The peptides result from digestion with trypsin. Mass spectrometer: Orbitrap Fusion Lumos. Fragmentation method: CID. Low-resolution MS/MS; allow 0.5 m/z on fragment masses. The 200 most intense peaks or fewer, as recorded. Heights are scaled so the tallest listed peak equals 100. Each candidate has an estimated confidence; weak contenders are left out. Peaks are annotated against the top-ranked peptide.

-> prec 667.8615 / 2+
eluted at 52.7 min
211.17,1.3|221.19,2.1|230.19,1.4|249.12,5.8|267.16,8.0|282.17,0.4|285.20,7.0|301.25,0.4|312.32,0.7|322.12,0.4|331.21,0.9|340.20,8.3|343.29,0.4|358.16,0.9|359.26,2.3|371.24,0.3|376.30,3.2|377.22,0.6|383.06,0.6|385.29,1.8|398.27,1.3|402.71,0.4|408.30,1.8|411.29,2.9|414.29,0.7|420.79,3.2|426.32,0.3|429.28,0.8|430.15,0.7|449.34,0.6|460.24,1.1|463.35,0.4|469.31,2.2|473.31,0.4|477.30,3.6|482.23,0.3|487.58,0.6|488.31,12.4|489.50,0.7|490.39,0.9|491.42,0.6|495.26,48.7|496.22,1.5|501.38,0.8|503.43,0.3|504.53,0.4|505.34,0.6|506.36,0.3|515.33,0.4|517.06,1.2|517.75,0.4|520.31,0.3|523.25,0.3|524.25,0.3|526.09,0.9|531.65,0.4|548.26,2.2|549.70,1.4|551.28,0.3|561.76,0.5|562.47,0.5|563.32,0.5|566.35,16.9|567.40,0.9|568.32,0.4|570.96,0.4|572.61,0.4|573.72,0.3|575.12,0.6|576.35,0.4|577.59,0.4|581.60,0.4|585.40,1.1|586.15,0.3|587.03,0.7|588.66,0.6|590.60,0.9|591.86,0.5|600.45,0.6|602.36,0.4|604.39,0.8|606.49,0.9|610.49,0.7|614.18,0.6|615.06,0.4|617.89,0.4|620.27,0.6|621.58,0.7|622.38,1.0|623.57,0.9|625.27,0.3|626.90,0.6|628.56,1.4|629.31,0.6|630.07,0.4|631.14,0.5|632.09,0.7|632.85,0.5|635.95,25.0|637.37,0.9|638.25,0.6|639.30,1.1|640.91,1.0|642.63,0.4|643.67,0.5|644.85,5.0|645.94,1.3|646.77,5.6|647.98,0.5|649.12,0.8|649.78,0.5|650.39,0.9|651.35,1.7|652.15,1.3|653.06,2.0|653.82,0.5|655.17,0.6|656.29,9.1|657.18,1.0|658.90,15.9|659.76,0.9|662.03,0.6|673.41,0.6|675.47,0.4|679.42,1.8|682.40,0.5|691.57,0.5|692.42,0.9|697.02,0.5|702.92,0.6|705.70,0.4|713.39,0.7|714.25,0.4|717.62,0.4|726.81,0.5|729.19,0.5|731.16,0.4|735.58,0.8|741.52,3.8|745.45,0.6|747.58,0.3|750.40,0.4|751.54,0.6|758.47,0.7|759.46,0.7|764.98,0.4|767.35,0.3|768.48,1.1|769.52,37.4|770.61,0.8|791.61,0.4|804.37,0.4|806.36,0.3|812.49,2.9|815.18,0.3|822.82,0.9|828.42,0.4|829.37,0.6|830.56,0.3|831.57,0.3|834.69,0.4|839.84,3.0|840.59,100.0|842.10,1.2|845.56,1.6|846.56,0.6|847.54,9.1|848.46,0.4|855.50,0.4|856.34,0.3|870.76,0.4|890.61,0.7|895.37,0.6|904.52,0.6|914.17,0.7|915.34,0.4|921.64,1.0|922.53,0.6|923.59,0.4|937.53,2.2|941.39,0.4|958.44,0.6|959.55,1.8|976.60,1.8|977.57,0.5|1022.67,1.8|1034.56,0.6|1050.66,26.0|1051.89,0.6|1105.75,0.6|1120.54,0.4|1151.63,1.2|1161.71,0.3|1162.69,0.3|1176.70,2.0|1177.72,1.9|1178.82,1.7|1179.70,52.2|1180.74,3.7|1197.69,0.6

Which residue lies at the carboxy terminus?
That is histidine (H).

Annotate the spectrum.
y2 +EH: 285.20
y4 +PI: 495.26
y5 +A: 566.35
y6++ +I: 340.20
y8 +PA: 847.54
b1 +(+229.16)-E: 359.26
b2 +E: 488.31
b4 +PA: 656.29
b5 +I: 769.52
b6 +A: 840.59
b7 +P: 937.53
b8 +I: 1050.66
b9 +E: 1179.70
y2-H2O: 267.16
y4-H2O: 477.30
y5-H2O: 548.26
a5: 741.52
a6: 812.49
precursor-H2O++: 658.90
b2 13C: 489.50
y4 13C: 496.22
b4 13C: 657.18
b5 13C: 770.61
y8 13C: 848.46
b9 13C: 1180.74

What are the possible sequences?
(+229.16)-EEPAIAPIEH
How sure: 99%
Not ruled out: none

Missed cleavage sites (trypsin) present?
No missed cleavages.

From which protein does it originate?
U3 small nucleolar RNA-associated protein 14 homolog A (UTP14A, Q9BVJ6), residues 164 to 173.

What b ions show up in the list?
b1, b2, b4, b5, b6, b7, b8 and b9.